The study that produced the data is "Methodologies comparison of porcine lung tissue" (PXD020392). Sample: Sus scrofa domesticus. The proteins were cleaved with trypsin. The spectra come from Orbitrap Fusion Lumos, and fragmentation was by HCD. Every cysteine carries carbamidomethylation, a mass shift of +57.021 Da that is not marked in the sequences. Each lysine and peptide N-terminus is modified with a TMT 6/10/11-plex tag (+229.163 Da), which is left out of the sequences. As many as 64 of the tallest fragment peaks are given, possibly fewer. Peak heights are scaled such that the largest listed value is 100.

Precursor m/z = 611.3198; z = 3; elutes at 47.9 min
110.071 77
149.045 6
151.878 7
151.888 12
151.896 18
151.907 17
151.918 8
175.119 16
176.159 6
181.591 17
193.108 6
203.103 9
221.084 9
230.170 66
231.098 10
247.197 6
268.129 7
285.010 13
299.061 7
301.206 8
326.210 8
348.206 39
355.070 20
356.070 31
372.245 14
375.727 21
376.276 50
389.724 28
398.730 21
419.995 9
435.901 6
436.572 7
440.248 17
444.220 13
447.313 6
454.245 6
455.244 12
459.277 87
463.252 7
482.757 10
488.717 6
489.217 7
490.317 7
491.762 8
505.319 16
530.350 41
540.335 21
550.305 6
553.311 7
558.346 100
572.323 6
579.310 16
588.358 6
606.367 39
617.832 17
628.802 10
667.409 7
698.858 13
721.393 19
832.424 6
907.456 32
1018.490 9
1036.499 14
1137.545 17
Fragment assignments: y1 +K 376.276; y2 +E 505.319; y3 +T 606.367; y4 +D 721.393; y6 +GE 907.456; y7 +E 1036.499; y8 +T 1137.545; b1 +A 301.206; b2 +A 372.245; b3 +S 459.277; b4 +V 558.346; b5^2+ +H 348.206; b6^2+ +T 398.730; b7^2+ +E 463.252; b8^2+ +G 491.762; y3-18 588.358; y5-18 832.424; y7-18 1018.490; y9-18^2+ 628.802; b4-18 540.335; b6-18^2+ 389.724; b7-18^2+ 454.245; b8-18^2+ 482.757; a4 530.350; internal-TE-28 203.103; internal-TE 231.098; immonium H 110.071; whole tag 230.170
Best candidate: AASVHTEGEDTEK 0.99
Theoretical neutral mass: 1830.9365 Da | Error: +0.6 ppm | Share of listed intensity explained: 66% | Order taken from the database: none